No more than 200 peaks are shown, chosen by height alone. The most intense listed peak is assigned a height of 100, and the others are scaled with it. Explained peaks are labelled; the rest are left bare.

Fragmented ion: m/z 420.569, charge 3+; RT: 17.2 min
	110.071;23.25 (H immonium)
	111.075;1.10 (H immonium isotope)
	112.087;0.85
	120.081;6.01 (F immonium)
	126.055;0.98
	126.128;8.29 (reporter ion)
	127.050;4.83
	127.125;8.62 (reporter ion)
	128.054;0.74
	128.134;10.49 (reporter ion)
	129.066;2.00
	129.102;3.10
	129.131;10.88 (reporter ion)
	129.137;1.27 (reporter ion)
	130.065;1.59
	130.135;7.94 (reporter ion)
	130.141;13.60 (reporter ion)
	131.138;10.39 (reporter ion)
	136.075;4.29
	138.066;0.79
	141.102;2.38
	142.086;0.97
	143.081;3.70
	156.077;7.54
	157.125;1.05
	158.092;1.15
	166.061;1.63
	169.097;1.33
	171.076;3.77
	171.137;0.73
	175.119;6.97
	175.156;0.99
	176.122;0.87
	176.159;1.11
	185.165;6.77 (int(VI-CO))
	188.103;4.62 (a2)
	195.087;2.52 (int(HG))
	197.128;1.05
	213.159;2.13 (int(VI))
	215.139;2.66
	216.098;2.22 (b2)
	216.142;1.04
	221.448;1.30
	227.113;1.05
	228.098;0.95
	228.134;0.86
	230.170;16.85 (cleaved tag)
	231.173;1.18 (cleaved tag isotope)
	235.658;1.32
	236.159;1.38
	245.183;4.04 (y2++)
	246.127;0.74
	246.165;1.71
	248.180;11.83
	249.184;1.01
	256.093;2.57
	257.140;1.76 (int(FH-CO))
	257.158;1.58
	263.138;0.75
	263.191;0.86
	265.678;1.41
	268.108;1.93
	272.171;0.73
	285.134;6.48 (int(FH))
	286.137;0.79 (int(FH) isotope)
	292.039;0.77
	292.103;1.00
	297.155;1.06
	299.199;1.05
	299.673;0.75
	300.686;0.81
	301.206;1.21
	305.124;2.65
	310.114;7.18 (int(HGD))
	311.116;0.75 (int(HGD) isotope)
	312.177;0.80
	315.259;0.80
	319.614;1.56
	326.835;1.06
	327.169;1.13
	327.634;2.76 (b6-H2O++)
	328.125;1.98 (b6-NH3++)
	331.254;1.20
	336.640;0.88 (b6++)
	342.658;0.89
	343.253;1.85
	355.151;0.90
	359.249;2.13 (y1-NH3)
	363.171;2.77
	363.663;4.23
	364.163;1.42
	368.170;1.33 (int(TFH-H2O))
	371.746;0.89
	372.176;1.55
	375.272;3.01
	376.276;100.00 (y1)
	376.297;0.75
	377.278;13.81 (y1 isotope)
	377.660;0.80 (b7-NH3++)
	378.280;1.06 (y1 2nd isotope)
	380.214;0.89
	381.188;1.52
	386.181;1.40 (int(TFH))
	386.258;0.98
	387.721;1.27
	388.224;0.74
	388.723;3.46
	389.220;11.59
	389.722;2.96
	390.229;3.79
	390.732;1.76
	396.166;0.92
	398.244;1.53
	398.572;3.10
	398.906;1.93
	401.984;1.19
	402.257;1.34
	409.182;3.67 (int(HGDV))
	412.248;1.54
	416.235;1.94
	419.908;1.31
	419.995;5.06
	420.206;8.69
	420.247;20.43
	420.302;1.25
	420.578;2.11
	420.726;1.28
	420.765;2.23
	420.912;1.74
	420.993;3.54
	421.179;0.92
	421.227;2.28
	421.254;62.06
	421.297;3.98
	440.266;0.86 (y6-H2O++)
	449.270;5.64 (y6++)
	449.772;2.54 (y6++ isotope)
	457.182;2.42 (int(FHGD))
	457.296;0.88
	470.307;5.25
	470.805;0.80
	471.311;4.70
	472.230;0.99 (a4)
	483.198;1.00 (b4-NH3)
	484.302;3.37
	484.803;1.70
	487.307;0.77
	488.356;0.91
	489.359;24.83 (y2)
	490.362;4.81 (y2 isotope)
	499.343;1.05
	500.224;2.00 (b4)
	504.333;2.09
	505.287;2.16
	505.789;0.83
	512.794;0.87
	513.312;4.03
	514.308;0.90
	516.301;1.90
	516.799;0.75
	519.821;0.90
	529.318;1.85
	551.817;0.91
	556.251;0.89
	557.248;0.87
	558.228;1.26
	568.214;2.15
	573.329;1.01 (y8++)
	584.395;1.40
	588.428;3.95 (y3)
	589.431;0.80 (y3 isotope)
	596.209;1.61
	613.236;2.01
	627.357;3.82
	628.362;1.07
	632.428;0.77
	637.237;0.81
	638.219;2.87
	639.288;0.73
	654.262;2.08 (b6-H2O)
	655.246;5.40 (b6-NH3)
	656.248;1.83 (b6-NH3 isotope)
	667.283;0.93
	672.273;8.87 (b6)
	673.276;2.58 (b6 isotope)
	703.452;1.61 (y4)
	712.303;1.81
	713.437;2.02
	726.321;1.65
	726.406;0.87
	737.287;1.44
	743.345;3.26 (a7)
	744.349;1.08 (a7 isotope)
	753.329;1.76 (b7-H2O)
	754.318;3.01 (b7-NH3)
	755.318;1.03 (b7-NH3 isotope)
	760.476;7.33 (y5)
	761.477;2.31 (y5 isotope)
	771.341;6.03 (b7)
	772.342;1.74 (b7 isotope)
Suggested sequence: NTFHGDVIK(tmt)
Assignment confidence: firm
Modifications: a TMT 6/10/11-plex tag on K9
Cleavages seen: 8 of 8
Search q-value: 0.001
From protein: Molybdenum-pterin-binding protein (DQK91_11315, A0A6P1ZGM8)
Species: Oceanidesulfovibrio marinus
Precursor neutral mass: 1258.685 Da

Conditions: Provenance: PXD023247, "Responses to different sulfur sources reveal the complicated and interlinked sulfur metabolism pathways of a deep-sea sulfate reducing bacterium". Origin (species): Oceanidesulfovibrio marinus. Sample conditions: run type: fraction series; strain: CS1; material: cells. The sample was digested using trypsin. Instrument: Q Exactive Plus (fragmentation by HCD).